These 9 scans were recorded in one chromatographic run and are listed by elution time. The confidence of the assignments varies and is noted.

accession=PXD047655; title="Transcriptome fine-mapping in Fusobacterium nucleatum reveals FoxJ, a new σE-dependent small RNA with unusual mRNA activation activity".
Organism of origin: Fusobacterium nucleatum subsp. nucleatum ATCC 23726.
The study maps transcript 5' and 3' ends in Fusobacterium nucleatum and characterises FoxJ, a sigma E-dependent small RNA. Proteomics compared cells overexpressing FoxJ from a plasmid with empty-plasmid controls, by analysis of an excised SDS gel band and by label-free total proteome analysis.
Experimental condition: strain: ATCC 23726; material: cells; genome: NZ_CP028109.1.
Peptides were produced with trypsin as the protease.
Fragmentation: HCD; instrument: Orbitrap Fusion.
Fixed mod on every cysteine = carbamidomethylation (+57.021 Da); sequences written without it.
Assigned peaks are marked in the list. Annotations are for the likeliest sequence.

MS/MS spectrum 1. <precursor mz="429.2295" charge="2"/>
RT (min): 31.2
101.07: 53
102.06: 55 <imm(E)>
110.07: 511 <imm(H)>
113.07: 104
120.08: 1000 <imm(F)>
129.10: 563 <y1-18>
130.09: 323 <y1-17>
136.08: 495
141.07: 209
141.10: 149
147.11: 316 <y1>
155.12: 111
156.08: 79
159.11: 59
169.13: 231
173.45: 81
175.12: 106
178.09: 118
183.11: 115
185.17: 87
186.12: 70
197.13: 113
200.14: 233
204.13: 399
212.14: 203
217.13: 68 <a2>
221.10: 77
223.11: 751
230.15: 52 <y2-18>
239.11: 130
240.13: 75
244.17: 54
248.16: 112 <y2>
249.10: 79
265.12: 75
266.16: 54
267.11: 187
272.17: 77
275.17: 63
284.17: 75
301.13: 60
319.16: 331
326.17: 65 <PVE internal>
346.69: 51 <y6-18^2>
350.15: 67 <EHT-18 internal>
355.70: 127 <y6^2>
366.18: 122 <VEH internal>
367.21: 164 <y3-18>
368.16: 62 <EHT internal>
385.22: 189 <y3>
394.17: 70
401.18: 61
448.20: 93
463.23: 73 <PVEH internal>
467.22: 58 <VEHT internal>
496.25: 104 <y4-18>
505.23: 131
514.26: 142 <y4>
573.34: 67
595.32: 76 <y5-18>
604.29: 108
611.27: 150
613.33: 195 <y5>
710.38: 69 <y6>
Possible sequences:
* FPVEHTK: 98%
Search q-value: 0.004
Stretches of unproven order: none

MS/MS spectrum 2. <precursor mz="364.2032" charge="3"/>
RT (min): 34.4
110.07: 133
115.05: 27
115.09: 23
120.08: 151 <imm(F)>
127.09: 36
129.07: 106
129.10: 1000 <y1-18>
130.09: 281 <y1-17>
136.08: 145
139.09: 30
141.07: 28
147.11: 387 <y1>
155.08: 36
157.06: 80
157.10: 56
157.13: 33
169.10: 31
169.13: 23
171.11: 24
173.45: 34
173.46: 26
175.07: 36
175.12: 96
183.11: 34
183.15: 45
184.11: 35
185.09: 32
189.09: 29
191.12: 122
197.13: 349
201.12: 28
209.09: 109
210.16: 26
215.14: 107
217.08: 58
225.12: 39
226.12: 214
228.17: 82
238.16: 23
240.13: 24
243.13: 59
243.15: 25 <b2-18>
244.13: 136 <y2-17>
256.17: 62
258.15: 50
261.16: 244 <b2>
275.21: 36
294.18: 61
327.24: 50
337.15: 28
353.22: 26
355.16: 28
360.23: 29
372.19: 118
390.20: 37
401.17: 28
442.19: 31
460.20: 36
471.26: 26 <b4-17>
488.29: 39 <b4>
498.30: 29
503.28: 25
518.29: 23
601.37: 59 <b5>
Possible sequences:
* FINILNDNK: 25%
* something else: 75%

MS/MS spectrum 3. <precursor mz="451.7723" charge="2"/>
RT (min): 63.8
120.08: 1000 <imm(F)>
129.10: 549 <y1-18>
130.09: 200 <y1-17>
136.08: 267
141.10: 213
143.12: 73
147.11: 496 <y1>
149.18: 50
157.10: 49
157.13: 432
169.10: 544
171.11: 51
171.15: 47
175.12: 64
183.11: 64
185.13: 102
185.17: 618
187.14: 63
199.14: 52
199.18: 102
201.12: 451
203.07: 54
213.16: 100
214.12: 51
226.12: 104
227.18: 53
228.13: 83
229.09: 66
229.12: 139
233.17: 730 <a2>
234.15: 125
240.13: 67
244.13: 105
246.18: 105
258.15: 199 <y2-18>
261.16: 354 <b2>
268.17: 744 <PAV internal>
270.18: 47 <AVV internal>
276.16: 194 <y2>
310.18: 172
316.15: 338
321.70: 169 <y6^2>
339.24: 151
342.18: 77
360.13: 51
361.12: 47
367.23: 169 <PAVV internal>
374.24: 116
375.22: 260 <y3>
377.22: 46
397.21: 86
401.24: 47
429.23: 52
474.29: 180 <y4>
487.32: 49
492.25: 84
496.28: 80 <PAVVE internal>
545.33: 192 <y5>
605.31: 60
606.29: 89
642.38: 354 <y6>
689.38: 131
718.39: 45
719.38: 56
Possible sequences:
* FIPAVVEK: 95%
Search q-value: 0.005
Stretches of unproven order: F1-I2

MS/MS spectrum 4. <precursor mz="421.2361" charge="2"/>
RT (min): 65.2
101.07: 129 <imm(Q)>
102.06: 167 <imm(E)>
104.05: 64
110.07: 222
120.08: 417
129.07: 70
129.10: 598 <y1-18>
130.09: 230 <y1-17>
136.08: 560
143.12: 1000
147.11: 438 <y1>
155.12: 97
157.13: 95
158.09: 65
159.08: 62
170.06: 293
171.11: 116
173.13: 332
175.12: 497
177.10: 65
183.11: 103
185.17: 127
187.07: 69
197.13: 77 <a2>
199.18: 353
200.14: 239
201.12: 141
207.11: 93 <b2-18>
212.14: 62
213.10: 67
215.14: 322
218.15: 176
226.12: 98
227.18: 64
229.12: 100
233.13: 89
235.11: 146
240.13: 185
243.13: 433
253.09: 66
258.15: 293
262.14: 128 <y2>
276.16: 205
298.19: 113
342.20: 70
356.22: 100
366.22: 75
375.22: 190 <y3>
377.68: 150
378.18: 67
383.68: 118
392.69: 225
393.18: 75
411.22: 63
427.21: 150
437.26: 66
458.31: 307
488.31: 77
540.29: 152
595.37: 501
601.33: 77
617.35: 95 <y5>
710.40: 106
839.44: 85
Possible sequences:
* (pyro)-QIIELDK: 75%
* something else: 25%

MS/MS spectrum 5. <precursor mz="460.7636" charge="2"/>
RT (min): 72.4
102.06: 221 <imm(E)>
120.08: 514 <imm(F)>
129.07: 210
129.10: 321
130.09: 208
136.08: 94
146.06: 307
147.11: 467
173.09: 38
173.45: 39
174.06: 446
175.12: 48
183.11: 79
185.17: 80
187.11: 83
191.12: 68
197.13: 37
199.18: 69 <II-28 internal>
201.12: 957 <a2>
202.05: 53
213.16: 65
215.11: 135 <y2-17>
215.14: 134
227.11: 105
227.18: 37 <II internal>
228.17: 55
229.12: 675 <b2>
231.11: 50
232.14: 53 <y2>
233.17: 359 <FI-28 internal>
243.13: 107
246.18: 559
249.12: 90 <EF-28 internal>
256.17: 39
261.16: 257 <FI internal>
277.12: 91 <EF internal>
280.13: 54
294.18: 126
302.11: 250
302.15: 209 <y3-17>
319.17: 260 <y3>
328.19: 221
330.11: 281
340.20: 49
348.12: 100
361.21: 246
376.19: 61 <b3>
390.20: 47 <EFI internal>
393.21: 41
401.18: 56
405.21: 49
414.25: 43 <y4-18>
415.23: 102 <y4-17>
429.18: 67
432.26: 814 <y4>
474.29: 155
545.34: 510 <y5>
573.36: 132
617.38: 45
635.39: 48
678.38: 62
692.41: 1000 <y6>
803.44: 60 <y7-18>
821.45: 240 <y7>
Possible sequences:
* VEFIISRG: 98%
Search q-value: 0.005
Stretches of unproven order: R7-G8

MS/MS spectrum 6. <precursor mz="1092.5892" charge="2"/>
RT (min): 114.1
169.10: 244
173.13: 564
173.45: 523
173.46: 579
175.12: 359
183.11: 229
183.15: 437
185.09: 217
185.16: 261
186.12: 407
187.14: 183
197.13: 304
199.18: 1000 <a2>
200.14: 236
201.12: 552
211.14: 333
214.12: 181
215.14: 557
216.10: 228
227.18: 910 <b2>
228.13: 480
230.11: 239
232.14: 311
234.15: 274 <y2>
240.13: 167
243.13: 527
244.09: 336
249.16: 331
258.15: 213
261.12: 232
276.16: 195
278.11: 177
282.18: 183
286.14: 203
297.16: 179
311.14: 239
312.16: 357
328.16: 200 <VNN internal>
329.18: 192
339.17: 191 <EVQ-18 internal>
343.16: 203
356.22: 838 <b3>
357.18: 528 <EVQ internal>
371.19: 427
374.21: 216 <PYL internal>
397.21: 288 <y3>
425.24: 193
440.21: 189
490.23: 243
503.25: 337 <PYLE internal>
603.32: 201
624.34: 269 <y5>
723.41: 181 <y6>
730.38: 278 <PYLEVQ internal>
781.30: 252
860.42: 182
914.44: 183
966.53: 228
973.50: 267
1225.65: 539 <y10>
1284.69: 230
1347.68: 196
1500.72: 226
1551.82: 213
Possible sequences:
* LIEIVNNYPYLEVQVYSK: 55%
* IIEIVNNYPYLEVQVYSK: 20%
* something else: 25%
I/L variants: identical fragment masses.

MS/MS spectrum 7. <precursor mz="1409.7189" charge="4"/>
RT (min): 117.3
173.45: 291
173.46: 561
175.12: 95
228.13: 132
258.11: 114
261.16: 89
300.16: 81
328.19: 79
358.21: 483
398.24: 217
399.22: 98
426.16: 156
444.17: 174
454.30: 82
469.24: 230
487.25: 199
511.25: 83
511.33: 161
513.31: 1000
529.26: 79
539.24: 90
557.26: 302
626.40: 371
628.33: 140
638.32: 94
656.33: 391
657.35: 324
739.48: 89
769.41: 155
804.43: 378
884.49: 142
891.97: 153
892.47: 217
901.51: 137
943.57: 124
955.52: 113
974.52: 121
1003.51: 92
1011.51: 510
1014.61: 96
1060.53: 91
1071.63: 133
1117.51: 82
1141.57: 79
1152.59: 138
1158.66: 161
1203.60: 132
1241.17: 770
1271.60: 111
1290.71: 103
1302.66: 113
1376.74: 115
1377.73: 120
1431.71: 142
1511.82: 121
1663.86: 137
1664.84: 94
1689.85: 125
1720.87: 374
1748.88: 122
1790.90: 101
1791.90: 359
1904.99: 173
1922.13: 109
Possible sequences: no peptide assigned

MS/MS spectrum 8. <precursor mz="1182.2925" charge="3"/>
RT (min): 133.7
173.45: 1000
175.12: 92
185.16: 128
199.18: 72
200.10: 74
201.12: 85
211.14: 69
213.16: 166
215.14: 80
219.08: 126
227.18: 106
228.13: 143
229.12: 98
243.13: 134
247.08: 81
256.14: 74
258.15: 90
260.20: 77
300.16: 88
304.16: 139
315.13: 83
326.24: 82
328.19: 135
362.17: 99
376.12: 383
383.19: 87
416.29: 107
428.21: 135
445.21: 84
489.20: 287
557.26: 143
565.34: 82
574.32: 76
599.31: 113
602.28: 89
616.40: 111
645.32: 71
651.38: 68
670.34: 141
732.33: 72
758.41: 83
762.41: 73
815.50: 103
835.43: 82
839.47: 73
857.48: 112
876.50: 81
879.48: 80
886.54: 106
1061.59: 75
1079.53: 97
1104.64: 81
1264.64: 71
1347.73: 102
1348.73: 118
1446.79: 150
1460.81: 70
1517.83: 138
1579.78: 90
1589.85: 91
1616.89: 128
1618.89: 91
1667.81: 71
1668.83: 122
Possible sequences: none found

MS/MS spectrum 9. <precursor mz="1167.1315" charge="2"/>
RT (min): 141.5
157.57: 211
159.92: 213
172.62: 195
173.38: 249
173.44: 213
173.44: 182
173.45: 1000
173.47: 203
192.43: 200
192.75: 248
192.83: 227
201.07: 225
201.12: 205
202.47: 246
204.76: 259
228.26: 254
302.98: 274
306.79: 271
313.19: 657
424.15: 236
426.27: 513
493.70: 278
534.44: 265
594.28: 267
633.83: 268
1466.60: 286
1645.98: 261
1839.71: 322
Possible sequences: unidentified